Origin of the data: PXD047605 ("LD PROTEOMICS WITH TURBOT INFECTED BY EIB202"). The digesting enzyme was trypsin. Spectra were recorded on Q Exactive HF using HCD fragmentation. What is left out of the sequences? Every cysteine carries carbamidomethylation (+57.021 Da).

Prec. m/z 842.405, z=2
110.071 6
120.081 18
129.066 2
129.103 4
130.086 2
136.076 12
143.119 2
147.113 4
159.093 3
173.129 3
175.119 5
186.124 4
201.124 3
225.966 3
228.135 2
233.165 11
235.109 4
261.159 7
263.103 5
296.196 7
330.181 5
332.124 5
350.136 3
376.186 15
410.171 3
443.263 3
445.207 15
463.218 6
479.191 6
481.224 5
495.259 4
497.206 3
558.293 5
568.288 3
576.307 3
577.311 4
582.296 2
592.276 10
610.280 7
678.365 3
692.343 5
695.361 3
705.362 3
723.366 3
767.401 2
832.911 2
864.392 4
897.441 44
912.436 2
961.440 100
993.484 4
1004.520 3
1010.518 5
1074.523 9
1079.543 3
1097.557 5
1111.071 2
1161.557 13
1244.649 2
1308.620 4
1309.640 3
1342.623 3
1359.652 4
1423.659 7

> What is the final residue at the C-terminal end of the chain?
R, arginine.

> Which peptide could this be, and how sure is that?
  IFDFSLPGDDM(+15.99)AALR, secure

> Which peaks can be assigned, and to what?
120.08 Imm-F | 173.13 internal SL-CO | 175.12 y1 | 201.12 internal SL | 233.17 a2 | 235.11 internal FS | 261.16 b2 | 263.10 internal FD | 332.12 internal DFS-H2O | 350.14 internal DFS | 376.19 b3 | 410.17 internal FDF | 463.22 internal DFSL | 481.22 y9²⁺ | 497.21 internal FDFS | 577.31 y5 | 582.30 a5 | 592.28 b5-H2O | 610.28 b5 | 692.34 y6 | 705.36 b6-H2O | 723.37 b6 | 864.39 y8 | 897.44 y9-CH4SO | 961.44 y9 | 1074.52 y10 | 1097.56 y11-CH4SO | 1161.56 y11 | 1308.62 y12 | 1359.65 y13-CH4SO | 1423.66 y13